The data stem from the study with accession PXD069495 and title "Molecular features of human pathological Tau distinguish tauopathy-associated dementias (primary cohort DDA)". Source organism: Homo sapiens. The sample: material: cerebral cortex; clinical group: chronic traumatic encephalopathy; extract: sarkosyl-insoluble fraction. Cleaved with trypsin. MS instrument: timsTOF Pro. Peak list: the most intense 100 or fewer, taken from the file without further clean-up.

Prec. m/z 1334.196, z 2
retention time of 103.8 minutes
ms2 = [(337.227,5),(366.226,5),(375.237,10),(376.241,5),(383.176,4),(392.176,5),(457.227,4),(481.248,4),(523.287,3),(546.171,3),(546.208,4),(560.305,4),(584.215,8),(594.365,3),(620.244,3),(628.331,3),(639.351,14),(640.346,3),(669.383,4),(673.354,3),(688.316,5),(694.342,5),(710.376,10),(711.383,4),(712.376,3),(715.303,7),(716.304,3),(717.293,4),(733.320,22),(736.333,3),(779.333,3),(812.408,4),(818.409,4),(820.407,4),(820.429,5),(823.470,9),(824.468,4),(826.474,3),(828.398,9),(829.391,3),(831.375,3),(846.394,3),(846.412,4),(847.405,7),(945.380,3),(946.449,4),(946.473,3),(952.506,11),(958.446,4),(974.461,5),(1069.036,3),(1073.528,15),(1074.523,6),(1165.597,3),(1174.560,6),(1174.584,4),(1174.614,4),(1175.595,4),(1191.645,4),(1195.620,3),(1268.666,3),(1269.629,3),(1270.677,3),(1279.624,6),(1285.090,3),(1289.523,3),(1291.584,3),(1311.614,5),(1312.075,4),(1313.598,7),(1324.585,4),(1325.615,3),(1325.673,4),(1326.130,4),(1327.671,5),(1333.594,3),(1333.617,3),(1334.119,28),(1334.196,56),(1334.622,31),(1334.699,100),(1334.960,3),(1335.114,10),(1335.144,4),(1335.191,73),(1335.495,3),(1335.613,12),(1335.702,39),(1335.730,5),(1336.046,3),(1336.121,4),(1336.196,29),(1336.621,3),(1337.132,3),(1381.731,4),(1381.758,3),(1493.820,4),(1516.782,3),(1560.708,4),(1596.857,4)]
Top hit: GTETC[+71.0371]GLIQVTLLDTVELATYTVR
Conf.: near certain, 99%
Formula: C116H195N29O40S | Calculated monoisotopic mass: 2666.3837 Da | Share of listed intensity explained: 40% | Bonds covered: 11 of 23 | Source protein: Receptor-type tyrosine-protein phosphatase F (PTPRF, P10586) | Precursor neutral mass: 2666.377 Da | Residues whose order the peaks leave open: G1-G6, L12-V16, T20-Y21, T22-R24
Annotation:
| m/z | ion |
|---|---|
| 375.237 | y3+ |
| 376.241 | y3+ iso1 |
| 620.244 | b6+ |
| 639.351 | y5+ |
| 710.376 | y6+ |
| 711.383 | y6+ iso1 |
| 715.303 | b7-H2O+ |
| 716.304 | b7-H2O+ iso1 |
| 733.320 | b7+ |
| 818.409 | a8+ |
| 823.470 | y7+ |
| 824.468 | y7+ iso1 |
| 828.398 | b8-H2O+ |
| 846.394 | b8+ |
| 946.473 | a9+ |
| 952.506 | y8+ |
| 974.461 | b9+ |
| 1073.528 | b10+ |
| 1074.523 | b10+ iso1 |
| 1174.584 | b11+ |
| 1175.595 | b11+ iso1 |
| 1269.629 | b12-H2O+ |
| 1325.673 | precursor-NH3++ |
| 1334.196 | precursor++ |
| 1334.699 | precursor++ iso1 |
| 1493.820 | y13+ |